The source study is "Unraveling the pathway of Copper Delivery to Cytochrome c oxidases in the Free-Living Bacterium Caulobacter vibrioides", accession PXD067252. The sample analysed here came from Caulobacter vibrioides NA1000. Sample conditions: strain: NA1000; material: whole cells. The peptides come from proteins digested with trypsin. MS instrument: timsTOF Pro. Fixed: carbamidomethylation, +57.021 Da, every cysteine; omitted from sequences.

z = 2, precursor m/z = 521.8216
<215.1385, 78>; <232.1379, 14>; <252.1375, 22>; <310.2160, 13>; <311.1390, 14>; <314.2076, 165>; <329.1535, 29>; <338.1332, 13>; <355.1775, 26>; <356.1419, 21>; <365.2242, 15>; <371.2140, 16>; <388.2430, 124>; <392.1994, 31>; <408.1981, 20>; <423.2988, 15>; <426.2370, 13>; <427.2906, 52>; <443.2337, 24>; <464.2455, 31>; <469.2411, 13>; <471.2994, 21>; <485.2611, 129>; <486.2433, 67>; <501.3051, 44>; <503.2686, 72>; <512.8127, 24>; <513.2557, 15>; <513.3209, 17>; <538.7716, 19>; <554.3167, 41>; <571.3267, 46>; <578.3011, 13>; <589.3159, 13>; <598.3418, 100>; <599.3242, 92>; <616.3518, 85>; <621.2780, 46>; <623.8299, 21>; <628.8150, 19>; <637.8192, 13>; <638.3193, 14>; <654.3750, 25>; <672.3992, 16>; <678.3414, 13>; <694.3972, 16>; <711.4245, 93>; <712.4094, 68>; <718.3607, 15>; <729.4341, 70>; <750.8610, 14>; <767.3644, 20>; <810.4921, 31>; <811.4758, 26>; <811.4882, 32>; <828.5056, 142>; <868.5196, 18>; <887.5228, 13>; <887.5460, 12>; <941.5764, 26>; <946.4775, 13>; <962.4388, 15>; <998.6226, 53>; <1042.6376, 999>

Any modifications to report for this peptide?
Yes. On the peptide: deamidation on N6.

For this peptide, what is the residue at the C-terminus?
The residue is arginine (R).

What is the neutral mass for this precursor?
Subtract 1.00728 from the m/z and multiply the result by 2: 1041.629 Da.

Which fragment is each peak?
y3 (388.2430), y4 (503.2686), y4^2+ (252.1375), y5 (616.3518), y6 (729.4341), y6^2+ (365.2242), y7 (828.5056), y8 (941.5764), y8^2+ (471.2994), b2 (215.1385), b3 (314.2076), b4 (427.2906), b8 (868.5196), y3-NH3 (371.2140), y4-H2O (485.2611), y4-NH3 (486.2433), y5-NH3 (599.3242), y6-NH3 (712.4094), y7-NH3 (811.4758), parent-H2O^2+ (512.8127), parent (1042.6376), int(N[+0.9840]GR) (329.1535)

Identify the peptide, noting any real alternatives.
TLVLLN[+0.9840]GRR
Confidence: 0.98
Next best: n/a

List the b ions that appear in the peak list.
b2, b3, b4 and b8.

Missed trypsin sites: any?
missed=1; after R8.